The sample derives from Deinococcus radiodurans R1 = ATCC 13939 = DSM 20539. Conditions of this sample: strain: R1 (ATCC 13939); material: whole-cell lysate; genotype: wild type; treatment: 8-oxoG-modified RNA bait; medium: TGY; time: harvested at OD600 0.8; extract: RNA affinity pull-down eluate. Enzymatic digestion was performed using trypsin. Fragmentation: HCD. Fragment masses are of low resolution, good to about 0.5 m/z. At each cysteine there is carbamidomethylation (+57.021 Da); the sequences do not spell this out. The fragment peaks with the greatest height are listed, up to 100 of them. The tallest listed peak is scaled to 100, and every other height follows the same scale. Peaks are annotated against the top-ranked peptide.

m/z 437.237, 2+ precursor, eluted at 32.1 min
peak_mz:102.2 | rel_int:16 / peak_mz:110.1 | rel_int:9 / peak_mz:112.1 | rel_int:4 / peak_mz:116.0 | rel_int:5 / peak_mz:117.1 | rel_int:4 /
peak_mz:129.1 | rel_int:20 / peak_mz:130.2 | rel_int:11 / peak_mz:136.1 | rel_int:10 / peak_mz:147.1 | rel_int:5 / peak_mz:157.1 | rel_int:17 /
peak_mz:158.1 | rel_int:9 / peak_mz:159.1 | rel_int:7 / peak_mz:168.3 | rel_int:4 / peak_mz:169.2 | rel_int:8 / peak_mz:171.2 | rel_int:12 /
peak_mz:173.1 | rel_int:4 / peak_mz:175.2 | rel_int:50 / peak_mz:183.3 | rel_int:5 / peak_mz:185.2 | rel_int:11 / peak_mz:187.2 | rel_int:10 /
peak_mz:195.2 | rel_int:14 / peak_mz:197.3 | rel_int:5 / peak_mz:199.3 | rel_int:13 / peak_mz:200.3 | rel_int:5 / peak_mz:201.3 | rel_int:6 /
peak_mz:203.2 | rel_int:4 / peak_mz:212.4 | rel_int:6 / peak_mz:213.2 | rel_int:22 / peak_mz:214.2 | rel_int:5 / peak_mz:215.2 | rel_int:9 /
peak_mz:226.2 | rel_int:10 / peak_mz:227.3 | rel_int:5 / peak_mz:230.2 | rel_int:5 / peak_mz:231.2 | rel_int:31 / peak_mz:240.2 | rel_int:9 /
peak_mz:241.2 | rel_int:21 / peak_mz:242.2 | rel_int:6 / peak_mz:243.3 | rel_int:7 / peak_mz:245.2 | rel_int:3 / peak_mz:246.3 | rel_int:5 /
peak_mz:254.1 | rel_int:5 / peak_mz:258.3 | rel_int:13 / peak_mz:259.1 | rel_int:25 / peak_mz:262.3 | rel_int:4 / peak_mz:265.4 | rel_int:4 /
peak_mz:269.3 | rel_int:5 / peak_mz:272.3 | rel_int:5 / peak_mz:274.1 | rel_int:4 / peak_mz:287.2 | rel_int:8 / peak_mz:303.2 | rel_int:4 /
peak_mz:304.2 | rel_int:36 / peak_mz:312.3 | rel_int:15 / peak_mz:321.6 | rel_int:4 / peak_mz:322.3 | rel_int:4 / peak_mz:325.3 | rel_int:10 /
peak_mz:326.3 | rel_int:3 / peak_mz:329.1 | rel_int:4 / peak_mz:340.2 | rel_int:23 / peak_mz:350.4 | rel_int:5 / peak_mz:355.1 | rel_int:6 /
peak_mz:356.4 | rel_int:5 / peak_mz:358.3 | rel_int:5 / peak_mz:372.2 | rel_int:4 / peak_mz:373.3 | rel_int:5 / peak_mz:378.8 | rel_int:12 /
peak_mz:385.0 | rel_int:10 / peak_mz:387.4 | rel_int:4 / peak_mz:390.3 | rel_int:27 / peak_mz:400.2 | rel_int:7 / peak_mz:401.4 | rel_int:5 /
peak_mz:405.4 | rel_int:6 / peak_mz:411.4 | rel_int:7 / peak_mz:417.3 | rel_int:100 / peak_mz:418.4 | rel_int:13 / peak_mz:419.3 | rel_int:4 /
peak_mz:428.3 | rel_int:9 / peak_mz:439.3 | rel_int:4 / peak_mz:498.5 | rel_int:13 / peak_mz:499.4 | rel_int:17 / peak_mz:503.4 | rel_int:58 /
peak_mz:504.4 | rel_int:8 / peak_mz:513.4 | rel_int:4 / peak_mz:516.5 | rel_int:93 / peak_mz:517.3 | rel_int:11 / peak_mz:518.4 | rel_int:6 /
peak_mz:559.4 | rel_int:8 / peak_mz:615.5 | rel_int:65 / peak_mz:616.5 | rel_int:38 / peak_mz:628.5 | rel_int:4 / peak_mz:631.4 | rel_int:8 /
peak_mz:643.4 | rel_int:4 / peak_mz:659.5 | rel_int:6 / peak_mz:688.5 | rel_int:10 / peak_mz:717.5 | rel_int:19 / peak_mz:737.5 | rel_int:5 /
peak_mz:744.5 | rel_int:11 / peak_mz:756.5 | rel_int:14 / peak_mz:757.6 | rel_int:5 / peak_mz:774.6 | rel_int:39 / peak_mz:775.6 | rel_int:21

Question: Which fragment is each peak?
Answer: 175.2 = y_1 +R, 304.2 = y_2 +E, 417.3 = y_3 +I, 516.5 = y_4 +V, 615.5 = y_5 +V, 744.5 = y_6 +E, 259.1 = b_2 +EE, 358.3 = b_3 +V, 157.1 = y_1-H2O, 287.2 = y_2-NH3, 241.2 = b_2-H2O, 340.2 = b_3-H2O, 439.3 = b_4-H2O, 102.2 = a_1, 231.2 = a_2, 428.3 = parent-H2O²⁺, 418.4 = y_3 M+1, 517.3 = y_4 M+1

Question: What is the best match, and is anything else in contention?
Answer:
1) EEVVIER [very high]

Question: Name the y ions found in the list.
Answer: y1, y2, y3, y4, y5 and y6.

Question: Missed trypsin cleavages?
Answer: None present.